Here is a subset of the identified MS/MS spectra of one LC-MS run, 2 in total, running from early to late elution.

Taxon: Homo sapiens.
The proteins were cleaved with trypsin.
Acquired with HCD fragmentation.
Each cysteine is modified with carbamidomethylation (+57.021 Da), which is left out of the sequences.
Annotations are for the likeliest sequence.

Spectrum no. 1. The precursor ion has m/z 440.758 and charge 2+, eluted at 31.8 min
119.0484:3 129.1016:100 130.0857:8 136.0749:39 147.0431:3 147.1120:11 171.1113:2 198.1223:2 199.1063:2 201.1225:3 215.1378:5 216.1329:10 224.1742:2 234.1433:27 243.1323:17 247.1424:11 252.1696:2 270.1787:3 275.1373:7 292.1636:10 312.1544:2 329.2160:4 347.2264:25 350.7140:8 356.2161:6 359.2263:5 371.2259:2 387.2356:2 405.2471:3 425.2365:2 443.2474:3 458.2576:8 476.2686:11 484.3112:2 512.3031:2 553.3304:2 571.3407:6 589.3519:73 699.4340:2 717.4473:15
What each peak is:
147.1120 y1
234.1433 y2
347.2264 y3
476.2686 y4
589.3519 y5
717.4473 y6
359.2263 y6^2
292.1636 b2
405.2471 b3
129.1016 y1-18
130.0857 y1-17
216.1329 y2-18
329.2160 y3-18
458.2576 y4-18
571.3407 y5-18
699.4340 y6-18
350.7140 y6-17^2
275.1373 b2-17
387.2356 b3-18
201.1225 LS internal
215.1378 LE-28 internal
243.1323 LE internal
356.2161 LEL internal
371.2259 KLE internal
443.2474 LELS internal
484.3112 KLEL internal
136.0749 immonium Y
Peptide call: YKLELSK - confident, 99%

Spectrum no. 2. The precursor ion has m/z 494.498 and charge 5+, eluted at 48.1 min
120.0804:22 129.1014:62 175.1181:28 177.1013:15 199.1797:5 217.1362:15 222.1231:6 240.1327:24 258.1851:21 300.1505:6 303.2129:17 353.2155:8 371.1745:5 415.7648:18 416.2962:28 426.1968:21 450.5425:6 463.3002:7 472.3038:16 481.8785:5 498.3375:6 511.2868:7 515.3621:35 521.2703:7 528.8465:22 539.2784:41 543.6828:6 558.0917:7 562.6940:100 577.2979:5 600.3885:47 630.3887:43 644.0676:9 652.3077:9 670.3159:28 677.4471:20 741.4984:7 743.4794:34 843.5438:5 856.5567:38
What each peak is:
175.1181 y1
303.2129 y2
416.2962 y3
515.3621 y4
258.1851 y4^2
630.3887 y5
743.4794 y6
856.5567 y7
677.4471 y11^2
741.4984 y12^2
543.6828 y13^3
843.5438 y14^2
562.6940 y14^3
600.3885 y15^3
644.0676 y16^3
240.1327 b2
426.1968 b4
539.2784 b5
670.3159 b6
498.3375 y4-17
222.1231 b2-18
521.2703 b5-18
652.3077 b6-18
511.2868 a5
120.0804 immonium F
Peptide call: [Gln->pyro-Glu]-QKGELMIGFKKQLKLIDVLKR - confident, 99%